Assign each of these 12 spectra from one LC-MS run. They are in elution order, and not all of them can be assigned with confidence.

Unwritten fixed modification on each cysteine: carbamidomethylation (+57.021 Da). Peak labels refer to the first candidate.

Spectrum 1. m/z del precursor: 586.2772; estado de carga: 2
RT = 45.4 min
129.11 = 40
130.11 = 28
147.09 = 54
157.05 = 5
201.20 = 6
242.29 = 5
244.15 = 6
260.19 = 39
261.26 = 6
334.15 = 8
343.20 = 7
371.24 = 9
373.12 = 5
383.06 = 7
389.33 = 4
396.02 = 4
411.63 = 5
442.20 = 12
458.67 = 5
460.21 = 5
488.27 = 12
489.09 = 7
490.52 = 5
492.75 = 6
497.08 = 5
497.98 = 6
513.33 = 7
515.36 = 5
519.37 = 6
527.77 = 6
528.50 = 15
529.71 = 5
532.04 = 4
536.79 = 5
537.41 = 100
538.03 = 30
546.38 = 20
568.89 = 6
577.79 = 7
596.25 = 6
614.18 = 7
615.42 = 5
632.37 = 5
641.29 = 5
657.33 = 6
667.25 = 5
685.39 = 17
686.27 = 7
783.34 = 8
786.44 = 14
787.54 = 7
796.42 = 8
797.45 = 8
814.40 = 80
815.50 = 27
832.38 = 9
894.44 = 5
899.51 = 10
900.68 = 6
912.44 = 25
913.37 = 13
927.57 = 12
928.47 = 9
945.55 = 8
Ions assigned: y(1) +K = 147.09, y(2) +I = 260.19, y(3) +E = 389.33, y(4) +A = 460.21, y(6) +AT = 632.37, y(8) +ES[Phospho] = 928.47, b(2) +RS = 244.15, b(3) +E = 373.12, b(7) = 783.34, b(8) +E = 912.44, y(2)-H2O = 242.29, y(3)-H2O = 371.24, b(4)-H3PO4 = 442.20, b(5)-H3PO4 = 513.33, b(6)-H3PO4 = 614.18, b(7)-H3PO4 = 685.39, b(7)-H3PO4++ = 343.20, b(8)-H3PO4 = 814.40, b(8)-H2O = 894.44, b(9)-H3PO4 = 927.57, a(1) = 129.11, precursor-H3PO4++ = 537.41, b(7)-H3PO4 M+1 = 686.27, b(8)-H3PO4 M+1 = 815.50, b(8) M+1 = 913.37
Likeliest peptide: RSES[Phospho]ATAEIK
P(correct): 95%
Monoisotopic mass: 1170.5282 Da

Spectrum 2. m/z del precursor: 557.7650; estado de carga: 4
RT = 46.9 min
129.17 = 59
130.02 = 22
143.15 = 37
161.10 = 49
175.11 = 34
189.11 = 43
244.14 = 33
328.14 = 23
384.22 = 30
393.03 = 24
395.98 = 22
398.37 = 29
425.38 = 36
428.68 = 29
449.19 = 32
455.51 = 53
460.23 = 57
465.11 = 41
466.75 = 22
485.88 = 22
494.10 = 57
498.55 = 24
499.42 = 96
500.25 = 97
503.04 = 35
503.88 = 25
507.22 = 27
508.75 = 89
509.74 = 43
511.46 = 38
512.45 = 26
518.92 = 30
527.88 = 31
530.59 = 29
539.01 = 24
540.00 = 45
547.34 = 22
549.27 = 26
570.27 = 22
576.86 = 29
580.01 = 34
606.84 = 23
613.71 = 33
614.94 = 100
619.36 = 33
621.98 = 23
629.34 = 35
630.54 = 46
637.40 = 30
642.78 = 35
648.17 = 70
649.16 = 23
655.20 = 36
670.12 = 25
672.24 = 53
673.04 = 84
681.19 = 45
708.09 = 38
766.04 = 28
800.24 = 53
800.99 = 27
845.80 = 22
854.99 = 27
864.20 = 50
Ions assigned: y(1) +R = 175.11, y(4) +KPV = 499.42, y(6)++ +ER = 393.03, y(10)++ = 614.94, y(11)++ +D = 672.24, y(12)++ +A = 708.09, b(2) +ST = 189.11, y(5)-H2O = 637.40, a(2) = 161.10
Likeliest peptide: STSQKS[Phospho]DADDDTLERKPVR
P(correct): 75%
Other candidates: STS[Phospho]QKSDADDDTLERKPVR (20%)
The site of the modification is ambiguous.

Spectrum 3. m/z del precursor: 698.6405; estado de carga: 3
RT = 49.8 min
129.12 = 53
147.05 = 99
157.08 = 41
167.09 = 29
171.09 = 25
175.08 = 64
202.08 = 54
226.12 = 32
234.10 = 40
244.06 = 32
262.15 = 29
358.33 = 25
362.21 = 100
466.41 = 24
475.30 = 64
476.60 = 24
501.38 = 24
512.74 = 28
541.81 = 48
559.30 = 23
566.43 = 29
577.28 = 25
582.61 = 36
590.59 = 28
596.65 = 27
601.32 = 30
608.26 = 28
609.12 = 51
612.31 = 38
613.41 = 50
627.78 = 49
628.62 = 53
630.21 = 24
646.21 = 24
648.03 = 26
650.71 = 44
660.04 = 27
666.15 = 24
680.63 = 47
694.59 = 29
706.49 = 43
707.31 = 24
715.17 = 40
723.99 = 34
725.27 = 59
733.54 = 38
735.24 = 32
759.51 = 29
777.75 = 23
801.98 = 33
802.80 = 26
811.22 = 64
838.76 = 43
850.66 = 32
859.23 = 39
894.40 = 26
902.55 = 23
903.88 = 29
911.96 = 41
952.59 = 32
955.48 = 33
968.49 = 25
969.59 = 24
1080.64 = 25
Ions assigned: y(1) +K = 147.05, y(2) +S = 234.10, y(4) +GA = 362.21, y(5) +I = 475.30, y(6) +H = 612.31, y(7) +I = 725.27, y(9) +NE = 968.49, y(12)++ +GHQ = 646.21, b(2) +SS = 175.08, b(3) +S = 262.15, y(14)-H3PO4++ = 723.99, b(3)-H2O = 244.06, y(11)-H2O++ or y(18)-H3PO4+++ = 608.26, precursor-H3PO4+++ = 666.15
Likeliest peptide: SSSNSSSS[Phospho]GHQNEIHIGASK
P(correct): 50%
Other candidates: SSSNSSS[Phospho]SGHQNEIHIGASK (30%); SSSNSS[Phospho]SSGHQNEIHIGASK (10%); SSSNS[Phospho]SSSGHQNEIHIGASK (10%)
The site of the modification is ambiguous.

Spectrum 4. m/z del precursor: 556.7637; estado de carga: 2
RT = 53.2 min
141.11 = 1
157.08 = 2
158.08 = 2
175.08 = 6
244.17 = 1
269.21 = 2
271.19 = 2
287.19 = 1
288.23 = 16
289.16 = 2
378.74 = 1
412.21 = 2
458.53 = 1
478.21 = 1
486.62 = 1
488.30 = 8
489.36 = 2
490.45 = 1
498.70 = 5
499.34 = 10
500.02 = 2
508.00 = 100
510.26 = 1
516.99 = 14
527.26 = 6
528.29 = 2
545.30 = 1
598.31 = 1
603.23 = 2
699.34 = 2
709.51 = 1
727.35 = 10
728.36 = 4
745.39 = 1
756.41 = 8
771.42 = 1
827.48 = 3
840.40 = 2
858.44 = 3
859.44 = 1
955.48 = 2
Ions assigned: y(1) +R = 175.08, y(2) +L = 288.23, y(4) +AE = 488.30, y(7)-H3PO4 = 771.42, y(8)-H3PO4 = 858.44, b(4)-H3PO4 = 412.21, b(5)-H3PO4 = 527.26, b(6)-H3PO4 = 598.31, b(7)-H3PO4 = 727.35, b(8)-H3PO4 = 840.40, precursor-H3PO4++ = 508.00, y(4) M+1 = 489.36, b(5)-H3PO4 M+1 = 528.29, b(7)-H3PO4 M+1 = 728.36, y(8)-H3PO4 M+1 = 859.44
Likeliest peptide: RSVS[Phospho]DAELR
P(correct): 95%
Monoisotopic mass: 1111.5023 Da

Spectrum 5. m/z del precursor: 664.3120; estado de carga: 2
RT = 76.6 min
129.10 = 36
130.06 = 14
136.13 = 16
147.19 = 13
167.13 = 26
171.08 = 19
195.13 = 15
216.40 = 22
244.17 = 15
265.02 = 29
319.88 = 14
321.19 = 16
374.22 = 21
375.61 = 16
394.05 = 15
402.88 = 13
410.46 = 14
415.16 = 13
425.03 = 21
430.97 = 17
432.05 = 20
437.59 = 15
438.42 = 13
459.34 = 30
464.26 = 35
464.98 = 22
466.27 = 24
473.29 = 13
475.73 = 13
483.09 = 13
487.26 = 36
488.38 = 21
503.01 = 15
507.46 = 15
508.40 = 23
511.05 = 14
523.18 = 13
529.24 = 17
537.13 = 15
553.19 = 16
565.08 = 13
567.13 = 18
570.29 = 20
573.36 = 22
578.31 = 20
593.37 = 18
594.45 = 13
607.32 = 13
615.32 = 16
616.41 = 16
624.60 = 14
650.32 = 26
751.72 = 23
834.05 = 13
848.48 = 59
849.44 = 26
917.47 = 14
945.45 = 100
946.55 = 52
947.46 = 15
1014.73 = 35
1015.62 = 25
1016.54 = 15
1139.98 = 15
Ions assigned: y(3) +QAR = 374.22, y(4) +I = 487.26, y(5) +Y = 650.32, y(7) +PT = 848.48, y(7)++ = 425.03, y(8)-H3PO4 = 917.47, y(8)-H3PO4++ = 459.34, y(9)-H3PO4 = 1014.73, precursor-H3PO4++ = 615.32, imm. Y = 136.13, y(7) M+1 = 849.44
Likeliest peptide: TNPS[Phospho]PTYIQAR
P(correct): 98%
Monoisotopic mass: 1326.5969 Da

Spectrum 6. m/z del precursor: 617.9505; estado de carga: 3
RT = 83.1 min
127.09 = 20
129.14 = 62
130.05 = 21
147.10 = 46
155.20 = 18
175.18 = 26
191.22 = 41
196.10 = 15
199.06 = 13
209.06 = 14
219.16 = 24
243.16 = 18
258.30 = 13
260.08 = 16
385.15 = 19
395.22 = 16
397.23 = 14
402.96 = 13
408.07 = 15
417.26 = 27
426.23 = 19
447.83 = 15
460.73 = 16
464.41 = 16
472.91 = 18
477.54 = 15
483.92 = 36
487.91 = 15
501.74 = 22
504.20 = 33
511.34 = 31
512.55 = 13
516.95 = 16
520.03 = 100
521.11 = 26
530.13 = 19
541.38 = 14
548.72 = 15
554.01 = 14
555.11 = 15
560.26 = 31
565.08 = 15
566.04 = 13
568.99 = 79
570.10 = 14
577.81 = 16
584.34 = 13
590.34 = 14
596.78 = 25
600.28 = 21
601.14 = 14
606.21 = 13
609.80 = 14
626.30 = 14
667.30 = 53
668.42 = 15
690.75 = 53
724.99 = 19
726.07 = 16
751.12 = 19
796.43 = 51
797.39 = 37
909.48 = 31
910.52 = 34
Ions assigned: y(1) +R = 175.18, y(3) +LE = 417.26, y(4) +S = 504.20, y(5) +Y = 667.30, y(6) +E = 796.43, y(7) +L = 909.48, y(12)++ = 690.75, y(15)+++ +ASS[Phospho] = 568.99, b(2) +M[Oxidation]A = 219.16, b(8)++ = 408.07, y(13)-H3PO4++ = 724.99, a(2) = 191.22, y(5) M+1 = 668.42
Likeliest peptide: M[Oxidation]ASS[Phospho]PTGSKLEYSLER
P(correct): 75%
Other candidates: M[Oxidation]ASSPTGS[Phospho]KLEYSLER (10%); M[Oxidation]AS[Phospho]SPTGSKLEYSLER (10%)
The site of the modification is ambiguous.

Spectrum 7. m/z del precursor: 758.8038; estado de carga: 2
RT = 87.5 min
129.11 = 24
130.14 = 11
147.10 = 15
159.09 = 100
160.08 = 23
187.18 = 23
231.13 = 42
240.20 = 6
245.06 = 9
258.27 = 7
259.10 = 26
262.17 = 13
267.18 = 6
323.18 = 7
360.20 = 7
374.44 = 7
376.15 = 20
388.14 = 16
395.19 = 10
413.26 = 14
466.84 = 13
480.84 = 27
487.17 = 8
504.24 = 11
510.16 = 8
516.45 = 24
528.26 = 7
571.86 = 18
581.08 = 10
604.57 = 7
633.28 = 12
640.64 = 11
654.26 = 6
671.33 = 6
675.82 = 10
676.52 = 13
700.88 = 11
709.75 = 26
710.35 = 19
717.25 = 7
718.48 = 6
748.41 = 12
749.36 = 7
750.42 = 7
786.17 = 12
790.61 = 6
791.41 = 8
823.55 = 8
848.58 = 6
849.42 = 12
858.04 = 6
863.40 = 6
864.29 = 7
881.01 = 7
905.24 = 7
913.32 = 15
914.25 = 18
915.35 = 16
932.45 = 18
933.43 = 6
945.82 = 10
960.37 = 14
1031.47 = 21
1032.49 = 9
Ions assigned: y(1) +K = 147.10, y(2) +D = 262.17, y(3) +N = 376.15, y(4) +K = 504.24, y(5) +E = 633.28, y(6) +D = 748.41, y(7) +D = 863.40, b(2) +[Gln->pyro-Glu]-QF = 259.10, b(3) +E = 388.14, b(4) +V = 487.17, y(1)-H2O = 129.11, y(2)-NH3 = 245.06, y(8)-H3PO4 = 932.45, y(8)-H3PO4++ = 466.84, y(9)-H3PO4 = 1031.47, b(6)-H3PO4 = 671.33, a(2) = 231.13, a(3) = 360.20, precursor-H3PO4++ = 709.75, y(6) M+1 = 749.36, y(8)-H3PO4 M+1 = 933.43, y(9)-H3PO4 M+1 = 1032.49
Likeliest peptide: [Gln->pyro-Glu]-QFEVS[Phospho]DDEKNDK
P(correct): 99%
Monoisotopic mass: 1515.5766 Da

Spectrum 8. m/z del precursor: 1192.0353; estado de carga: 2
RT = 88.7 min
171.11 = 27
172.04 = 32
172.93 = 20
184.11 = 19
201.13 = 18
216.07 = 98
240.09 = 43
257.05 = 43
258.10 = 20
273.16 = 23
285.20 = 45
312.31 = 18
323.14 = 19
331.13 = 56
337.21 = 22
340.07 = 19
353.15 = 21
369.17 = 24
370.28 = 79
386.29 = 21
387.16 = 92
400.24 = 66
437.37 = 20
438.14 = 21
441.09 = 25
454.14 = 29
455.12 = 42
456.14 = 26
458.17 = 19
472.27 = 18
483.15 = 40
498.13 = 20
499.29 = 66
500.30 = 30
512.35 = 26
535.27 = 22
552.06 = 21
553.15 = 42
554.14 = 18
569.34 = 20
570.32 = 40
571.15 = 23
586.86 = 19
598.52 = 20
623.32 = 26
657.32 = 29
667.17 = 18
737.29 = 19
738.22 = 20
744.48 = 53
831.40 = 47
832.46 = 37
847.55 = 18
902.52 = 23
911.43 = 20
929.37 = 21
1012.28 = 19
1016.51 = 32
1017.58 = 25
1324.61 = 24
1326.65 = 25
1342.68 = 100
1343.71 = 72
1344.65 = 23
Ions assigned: y(3) +PSK = 331.13, y(4) +S[Phospho] = 498.13, y(9) = 929.37, b(2) +NT = 216.07, b(4) +NG = 387.16, y(4)-H3PO4 = 400.24, y(5)-H3PO4 = 499.29, y(7)-H3PO4 = 657.32, y(7)-H2O = 737.29, y(7)-NH3 = 738.22, y(8)-H3PO4 = 744.48, y(9)-H3PO4 = 831.40, y(9)-H2O = 911.43, y(10)-H3PO4 = 902.52, y(11)-H3PO4 = 1016.51, y(13)-H3PO4++ = 623.32, y(14)-H3PO4 = 1342.68, b(3)-H2O = 312.31, b(4)-H2O = 369.17, b(4)-NH3 = 370.28, b(5)-NH3 = 483.15, b(6)-H2O = 569.34, a(5) = 472.27, y(6)-H3PO4 or b(6)-NH3 = 570.32, y(11)-H3PO4 M+1 = 1017.58
Likeliest peptide: NTNGISLDQPNDNASSSAVS[Phospho]PSK
P(correct): 98%
Monoisotopic mass: 2382.0336 Da

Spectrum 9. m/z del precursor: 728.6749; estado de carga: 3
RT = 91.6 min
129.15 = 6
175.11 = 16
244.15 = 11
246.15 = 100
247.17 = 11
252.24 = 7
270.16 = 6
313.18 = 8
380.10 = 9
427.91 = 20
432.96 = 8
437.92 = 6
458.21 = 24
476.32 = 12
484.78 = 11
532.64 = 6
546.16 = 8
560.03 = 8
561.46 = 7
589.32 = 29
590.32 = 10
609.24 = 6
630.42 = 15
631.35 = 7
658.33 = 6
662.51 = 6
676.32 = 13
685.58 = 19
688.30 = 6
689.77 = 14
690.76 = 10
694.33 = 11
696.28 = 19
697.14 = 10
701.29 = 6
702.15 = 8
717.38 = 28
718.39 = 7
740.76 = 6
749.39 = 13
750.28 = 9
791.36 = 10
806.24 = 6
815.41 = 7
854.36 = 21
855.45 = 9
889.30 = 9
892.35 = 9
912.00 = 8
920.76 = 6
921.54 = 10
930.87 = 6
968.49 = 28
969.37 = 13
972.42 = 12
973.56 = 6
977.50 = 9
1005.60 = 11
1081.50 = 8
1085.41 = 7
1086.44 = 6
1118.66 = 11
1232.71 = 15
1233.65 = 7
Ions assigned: y(1) +R = 175.11, y(2) +A = 246.15, y(4) +PD = 458.21, y(5) +M = 589.32, y(6) +Q = 717.38, y(7) +H = 854.36, y(7)++ = 427.91, y(8) +N = 968.49, y(8)++ = 484.78, y(9) +I = 1081.50, b(2) +RS = 244.15, b(7) = 889.30, b(3)-H2O = 313.18, b(4)-H2O = 476.32, b(6)-H3PO4 = 676.32, b(7)-H3PO4 = 791.36, b(8)-H3PO4 = 892.35, b(8)-H2O = 972.42, b(9)-H2O = 1085.41, b(10)-H3PO4 = 1118.66, b(10)-H3PO4++ = 560.03, b(11)-H3PO4 = 1232.71, b(12)-H3PO4++ = 685.58, b(13)-H3PO4++ = 749.39, a(1) = 129.15, b(17)++ or y(17)-H2O++ = 1005.60, precursor-H3PO4+++ = 696.28, y(6) M+1 = 718.39, y(7) M+1 = 855.45, y(8) M+1 = 969.37, b(8)-H2O M+1 = 973.56, b(11)-H3PO4 M+1 = 1233.65
Likeliest peptide: RSSYIS[Phospho]DTLINHQMPDAR
P(correct): 35%
Other candidates: RSS[Phospho]YISDTLINHQMPDAR (30%); RSSYISDT[Phospho]LINHQMPDAR (25%); RS[Phospho]SYISDTLINHQMPDAR (10%)
The site of the modification is ambiguous.

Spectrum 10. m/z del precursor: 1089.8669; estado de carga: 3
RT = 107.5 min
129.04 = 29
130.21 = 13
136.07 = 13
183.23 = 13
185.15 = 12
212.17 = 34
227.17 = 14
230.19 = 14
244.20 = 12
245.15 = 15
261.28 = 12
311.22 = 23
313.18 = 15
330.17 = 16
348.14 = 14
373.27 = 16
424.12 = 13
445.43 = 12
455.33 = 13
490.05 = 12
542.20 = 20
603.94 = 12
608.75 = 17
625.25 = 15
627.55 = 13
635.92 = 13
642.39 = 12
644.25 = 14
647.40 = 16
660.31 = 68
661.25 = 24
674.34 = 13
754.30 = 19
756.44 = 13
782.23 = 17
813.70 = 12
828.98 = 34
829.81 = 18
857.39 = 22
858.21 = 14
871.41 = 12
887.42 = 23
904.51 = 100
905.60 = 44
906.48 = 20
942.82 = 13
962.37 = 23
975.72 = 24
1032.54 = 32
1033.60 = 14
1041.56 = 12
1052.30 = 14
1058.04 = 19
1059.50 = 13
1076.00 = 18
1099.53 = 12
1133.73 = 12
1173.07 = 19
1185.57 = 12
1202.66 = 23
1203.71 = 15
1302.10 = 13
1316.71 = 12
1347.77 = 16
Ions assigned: y(2) +NK = 261.28, y(3) +S = 348.14, y(6) +PSQ = 660.31, y(8) +PF = 904.51, y(9) +K = 1032.54, y(15)++ = 828.98, b(2) +TK = 230.19, y(1)-H2O = 129.04, y(2)-NH3 = 244.20, y(3)-H2O = 330.17, y(8)-NH3 = 887.42, b(2)-H2O = 212.17, b(5)-H2O = 542.20, b(8)-H2O = 857.39, b(11)-H3PO4 = 1202.66, b(25)-H3PO4++ = 1347.77, y(26)+++ or y(18)-H2O++ = 975.72, b(21)-H3PO4++ or b(10) = 1133.73, y(6) M+1 = 661.25, b(8)-H2O M+1 = 858.21, y(8) M+1 = 905.60, y(9) M+1 = 1033.60, b(11)-H3PO4 M+1 = 1203.71
Likeliest peptide: TKNESPAFEES[Phospho]PLTPNVSNLKPFPSQSNK
P(correct): 30%
Other candidates: TKNESPAFEESPLT[Phospho]PNVSNLKPFPSQSNK (30%); TKNES[Phospho]PAFEESPLTPNVSNLKPFPSQSNK (25%)
The site of the modification is ambiguous.

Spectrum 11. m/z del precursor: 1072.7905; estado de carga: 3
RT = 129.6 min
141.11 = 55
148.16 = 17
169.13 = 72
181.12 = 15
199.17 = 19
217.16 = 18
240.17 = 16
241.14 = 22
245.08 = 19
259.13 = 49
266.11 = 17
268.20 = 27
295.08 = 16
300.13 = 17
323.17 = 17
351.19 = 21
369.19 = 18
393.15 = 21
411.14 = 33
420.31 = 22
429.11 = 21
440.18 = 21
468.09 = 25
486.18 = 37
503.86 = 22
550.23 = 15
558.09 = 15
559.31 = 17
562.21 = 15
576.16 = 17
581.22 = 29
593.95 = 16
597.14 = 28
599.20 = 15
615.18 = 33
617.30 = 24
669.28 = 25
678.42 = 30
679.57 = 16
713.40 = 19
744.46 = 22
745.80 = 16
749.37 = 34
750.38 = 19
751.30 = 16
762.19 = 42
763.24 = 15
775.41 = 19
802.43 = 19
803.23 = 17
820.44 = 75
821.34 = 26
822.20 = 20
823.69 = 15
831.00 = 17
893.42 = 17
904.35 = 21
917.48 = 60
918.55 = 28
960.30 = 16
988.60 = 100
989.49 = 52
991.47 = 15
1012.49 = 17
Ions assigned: y(1) +E = 148.16, y(8) = 991.47, b(2) +AP = 169.13, b(3) +P = 266.11, b(7) = 749.37, b(9) +PA = 917.48, b(10) +A = 988.60, b(12)++ +PT = 593.95, b(17)++ = 831.00, b(18)++ +M[Oxidation] = 904.35, y(5)-H3PO4 = 576.16, y(7)-H3PO4 = 762.19, y(8)-H3PO4 = 893.42, a(2) = 141.11, b(7) M+1 = 750.38, y(7)-H3PO4 M+1 = 763.24, b(9) M+1 = 918.55, b(10) M+1 = 989.49
Likeliest peptide: APPPKEEPAAPTSTATNM[Oxidation]FSALMGES[Phospho]DDEE
P(correct): 70%
Other candidates: APPPKEEPAAPTSTATNM[Oxidation]FS[Phospho]ALMGESDDEE (10%)
The site of the modification is ambiguous.

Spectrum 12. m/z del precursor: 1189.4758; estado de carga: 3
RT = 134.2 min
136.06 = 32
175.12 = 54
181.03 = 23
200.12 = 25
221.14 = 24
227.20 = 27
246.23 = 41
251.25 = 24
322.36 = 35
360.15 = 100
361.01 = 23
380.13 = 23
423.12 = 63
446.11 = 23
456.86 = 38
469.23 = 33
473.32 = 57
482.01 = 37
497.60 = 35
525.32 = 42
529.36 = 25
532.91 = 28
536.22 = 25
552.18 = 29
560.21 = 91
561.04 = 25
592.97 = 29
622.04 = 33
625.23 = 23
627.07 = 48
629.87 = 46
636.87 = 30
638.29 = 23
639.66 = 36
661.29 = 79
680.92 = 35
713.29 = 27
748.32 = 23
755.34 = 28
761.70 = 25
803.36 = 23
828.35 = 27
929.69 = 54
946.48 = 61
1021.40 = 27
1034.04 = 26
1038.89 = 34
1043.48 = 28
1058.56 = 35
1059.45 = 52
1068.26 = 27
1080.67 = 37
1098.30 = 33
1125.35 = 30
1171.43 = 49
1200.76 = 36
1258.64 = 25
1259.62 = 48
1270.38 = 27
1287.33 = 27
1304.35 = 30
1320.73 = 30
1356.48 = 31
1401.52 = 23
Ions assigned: y(1) +R = 175.12, y(2) +A = 246.23, y(3) +N = 360.15, y(4) +L = 473.32, y(5) +S = 560.21, y(6) +T = 661.29, y(11) = 1287.33, y(19)++ = 1125.35, b(3) +IAH = 322.36, b(4) +T = 423.12, b(5) +E = 552.18, b(9) = 1058.56, b(10) +L = 1171.43, y(9)-H3PO4 = 946.48, y(12)-H3PO4 = 1356.48, b(12)-H2O = 1401.52, y(11)-NH3 or y(22)-H3PO4++ = 1270.38, imm. Y = 136.06, y(3) M+1 = 361.01, y(5) M+1 = 561.04
Likeliest peptide: IAHTEFDDELFTEDDGYNS[Phospho]QDS[Phospho]DTTSLNAR
P(correct): 45%
Other candidates: IAHTEFDDELFTEDDGYNS[Phospho]QDSDT[Phospho]TSLNAR (20%); IAHTEFDDELFTEDDGY[Phospho]NSQDS[Phospho]DTTSLNAR (10%); IAHTEFDDELFT[Phospho]EDDGYNSQDS[Phospho]DTTSLNAR (10%)
The site of the modification is ambiguous.

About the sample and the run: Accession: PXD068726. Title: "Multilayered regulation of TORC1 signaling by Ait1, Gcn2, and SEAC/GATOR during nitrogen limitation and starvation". The sample analysed here came from Saccharomyces cerevisiae. Proteins were proteolysed with trypsin. Spectra were acquired on Orbitrap Fusion Lumos. Fragment tolerance: 0.5 m/z.